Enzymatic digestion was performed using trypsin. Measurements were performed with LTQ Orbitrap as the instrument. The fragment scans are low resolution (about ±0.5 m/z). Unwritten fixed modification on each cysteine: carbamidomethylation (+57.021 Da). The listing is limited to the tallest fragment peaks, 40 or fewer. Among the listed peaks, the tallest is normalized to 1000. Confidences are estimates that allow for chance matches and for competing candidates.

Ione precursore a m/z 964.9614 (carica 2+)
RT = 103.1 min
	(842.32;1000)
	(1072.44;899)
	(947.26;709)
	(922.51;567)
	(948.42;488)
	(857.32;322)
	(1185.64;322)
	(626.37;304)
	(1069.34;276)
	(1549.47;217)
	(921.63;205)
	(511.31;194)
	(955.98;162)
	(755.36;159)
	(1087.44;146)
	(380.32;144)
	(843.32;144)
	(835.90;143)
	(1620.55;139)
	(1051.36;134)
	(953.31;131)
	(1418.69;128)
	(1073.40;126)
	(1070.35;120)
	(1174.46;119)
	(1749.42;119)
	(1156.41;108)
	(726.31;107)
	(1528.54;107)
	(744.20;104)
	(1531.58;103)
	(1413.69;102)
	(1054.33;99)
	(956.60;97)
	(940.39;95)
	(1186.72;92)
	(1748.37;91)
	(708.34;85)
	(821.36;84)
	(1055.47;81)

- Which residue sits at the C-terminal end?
  It is arginine (R).

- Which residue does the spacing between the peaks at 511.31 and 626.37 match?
  The separation is 115.06, consistent with aspartate (D) at residue mass 115.03.

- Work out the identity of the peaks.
  842.32 y7+, 1072.44 y9+, 857.32 b8+, 1185.64 y10+, 626.37 y5+, 1069.34 b10-H2O+, 1549.47 b14+, 921.63 y16++, 511.31 y4+, 955.98 precursor-H2O++, 755.36 y6+, 1087.44 b10+, 380.32 y3+, 843.32 y7+ iso1, 1620.55 b15+, 953.31 y8-H2O+, 1418.69 b13+, 1073.40 y9+ iso1, 1070.35 b10-H2O+ iso1, 1174.46 b11+, 1156.41 b11-H2O+, 726.31 b7-H2O+, 1528.54 y13+, 744.20 b7+, 1531.58 b14-H2O+, 1413.69 y12+, 1054.33 y9-H2O+, 940.39 b9-H2O+, 1186.72 y10+ iso1, 821.36 y14++, 1055.47 y9-H2O+ iso1

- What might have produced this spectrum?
  SSLLDDLLTESEDMAQR[Label:13C(6)] (prob. 99%)

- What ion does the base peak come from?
  The peak at m/z 842.32 is y7+: the last 7 residues (SEDMAQR), charge 1+.

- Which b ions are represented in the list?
  b7, b8, b10, b11, b13, b14 and b15.

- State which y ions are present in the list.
  y3, y4, y5, y6, y7, y9, y10, y12, y13, y14 and y16.